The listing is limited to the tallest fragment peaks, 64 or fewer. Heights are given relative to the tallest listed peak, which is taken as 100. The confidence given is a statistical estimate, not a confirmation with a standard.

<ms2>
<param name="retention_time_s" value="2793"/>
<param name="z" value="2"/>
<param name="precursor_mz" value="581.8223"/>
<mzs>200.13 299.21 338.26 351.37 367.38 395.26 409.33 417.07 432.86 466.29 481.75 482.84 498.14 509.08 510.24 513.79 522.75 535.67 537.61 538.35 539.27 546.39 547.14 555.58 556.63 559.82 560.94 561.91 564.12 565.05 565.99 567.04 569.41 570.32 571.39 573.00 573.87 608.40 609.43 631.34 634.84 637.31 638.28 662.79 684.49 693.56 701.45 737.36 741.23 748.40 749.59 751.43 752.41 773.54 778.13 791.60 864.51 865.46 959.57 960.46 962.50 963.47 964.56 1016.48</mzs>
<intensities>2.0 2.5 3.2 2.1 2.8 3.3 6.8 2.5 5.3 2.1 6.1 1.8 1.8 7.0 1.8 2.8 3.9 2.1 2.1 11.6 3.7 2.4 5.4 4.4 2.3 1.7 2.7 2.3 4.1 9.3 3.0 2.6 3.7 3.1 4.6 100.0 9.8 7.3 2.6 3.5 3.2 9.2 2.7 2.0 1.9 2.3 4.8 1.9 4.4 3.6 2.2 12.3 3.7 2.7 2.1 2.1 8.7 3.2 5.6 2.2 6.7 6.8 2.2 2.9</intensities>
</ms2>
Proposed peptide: QAVLNVEAYR
Estimated probability: 0.99
Modifications: none
Calculated mass: 1161.6142 Da
Measured neutral mass: 1161.630 Da
Order not shown by the fragments: Q1-A2, Y9-R10
Fragment annotation: 200.13 is b_2, 299.21 is b_3, 338.26 is y_2, 395.26 is b_4-NH3, 409.33 is y_3, 538.35 is y_4, 539.27 is y_4 13C, 573.00 is p-H2O^2+, 608.40 is b_6-NH3, 609.43 is b_6-NH3 13C, 637.31 is y_5, 638.28 is y_5 13C, 751.43 is y_6, 752.41 is y_6 13C, 864.51 is y_7, 865.46 is y_7 13C, 963.47 is y_8, 964.56 is y_8 13C

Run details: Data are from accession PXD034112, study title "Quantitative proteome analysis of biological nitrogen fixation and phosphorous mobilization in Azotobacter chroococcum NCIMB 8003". The sample: organism: Azotobacter chroococcum; strain: NCIMB 8003; material: cells. The protease used was trypsin. Fragmentation: CID; instrument: Orbitrap Fusion. Low-resolution MS/MS; allow 0.5 m/z on fragment masses.